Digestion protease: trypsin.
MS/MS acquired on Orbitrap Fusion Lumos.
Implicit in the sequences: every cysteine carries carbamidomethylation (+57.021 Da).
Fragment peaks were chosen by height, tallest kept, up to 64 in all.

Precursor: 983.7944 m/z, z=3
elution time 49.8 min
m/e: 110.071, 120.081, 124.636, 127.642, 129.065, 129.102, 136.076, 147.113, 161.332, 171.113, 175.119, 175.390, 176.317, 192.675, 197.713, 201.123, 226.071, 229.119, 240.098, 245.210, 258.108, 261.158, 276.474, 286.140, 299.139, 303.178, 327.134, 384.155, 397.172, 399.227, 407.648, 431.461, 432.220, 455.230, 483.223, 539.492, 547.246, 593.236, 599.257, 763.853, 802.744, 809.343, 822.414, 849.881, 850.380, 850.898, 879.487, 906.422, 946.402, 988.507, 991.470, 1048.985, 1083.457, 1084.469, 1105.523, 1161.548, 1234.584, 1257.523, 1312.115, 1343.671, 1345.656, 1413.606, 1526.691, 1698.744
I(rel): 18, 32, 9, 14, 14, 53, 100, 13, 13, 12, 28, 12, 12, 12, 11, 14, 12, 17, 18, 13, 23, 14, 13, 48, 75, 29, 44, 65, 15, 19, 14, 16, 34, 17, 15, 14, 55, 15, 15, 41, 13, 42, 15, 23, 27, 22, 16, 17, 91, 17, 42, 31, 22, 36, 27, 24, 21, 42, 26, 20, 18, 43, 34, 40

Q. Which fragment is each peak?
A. 175.119 (y1) | 303.178 (y2) | 432.220 (y3) | 547.246 (y4) | 809.343 (y6) | 946.402 (y7) | 1083.457 (y8) | 1257.523 (y10) | 1413.606 (y12) | 1526.691 (y13) | 763.853 (y13(2+)) | 1698.744 (y15) | 849.881 (y15(2+)) | 906.422 (y16(2+)) | 991.470 (y18(2+)) | 1048.985 (y19(2+)) | 1105.523 (y20(2+)) | 1312.115 (y24(2+)) | 327.134 (b2) | 384.155 (b3) | 483.223 (b4) | 299.139 (a2) | 455.230 (a4) | 171.113 (int. GL) | 201.123 (int. VE-CO) | 229.119 (int. VE) | 240.098 (int. EQ-H2O) | 258.108 (int. EQ) | 286.140 (int. GVE) | 110.071 (imm. H) | 120.081 (imm. F) | 136.076 (imm. Y) | 850.380 (y15(2+) M+1)

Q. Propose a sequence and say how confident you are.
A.
  YYGVEQIDGLLGDLGVSSHHFDDEQR: 0.99